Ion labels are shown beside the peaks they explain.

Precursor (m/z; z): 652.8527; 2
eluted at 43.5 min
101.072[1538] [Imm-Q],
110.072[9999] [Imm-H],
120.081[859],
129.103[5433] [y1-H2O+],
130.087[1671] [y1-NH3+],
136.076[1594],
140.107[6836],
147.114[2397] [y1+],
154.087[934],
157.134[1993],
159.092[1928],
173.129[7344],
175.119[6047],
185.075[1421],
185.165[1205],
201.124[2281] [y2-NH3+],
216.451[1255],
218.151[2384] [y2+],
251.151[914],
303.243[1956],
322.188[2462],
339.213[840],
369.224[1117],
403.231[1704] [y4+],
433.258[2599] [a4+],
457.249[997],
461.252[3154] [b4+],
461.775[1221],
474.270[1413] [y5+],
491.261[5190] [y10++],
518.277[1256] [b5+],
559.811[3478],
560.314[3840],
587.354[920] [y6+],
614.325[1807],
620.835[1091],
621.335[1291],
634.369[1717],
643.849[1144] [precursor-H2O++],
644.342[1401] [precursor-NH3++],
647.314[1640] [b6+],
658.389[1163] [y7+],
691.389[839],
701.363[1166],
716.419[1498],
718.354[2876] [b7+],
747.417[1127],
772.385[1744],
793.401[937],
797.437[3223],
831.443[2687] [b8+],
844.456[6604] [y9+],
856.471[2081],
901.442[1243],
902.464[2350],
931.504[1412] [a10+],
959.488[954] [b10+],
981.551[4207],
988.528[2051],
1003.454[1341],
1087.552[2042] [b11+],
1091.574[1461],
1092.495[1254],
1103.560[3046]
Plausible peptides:
  [-17.0265]-QVLHGEALAGQAK: 99%
Mods: cyclisation to pyroglutamate on the N-terminus | Molecular formula: C57H93N17O18 | Monoisotopic mass: 1303.6884 Da | Error: +1.8 ppm | Matched intensity: 43% | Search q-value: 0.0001 | Taxon: Homo sapiens | Precursor neutral mass: 1303.691 Da | Order taken from the database: Q1-L3

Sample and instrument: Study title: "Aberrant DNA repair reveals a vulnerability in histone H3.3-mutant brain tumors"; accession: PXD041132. The sample was obtained from Homo sapiens. Sample conditions: strain: U2OS; material: cells (histone gel bands from total extract). Protease for the digest: trypsin. Instrument used: Q Exactive HF. Fragmentation used: HCD.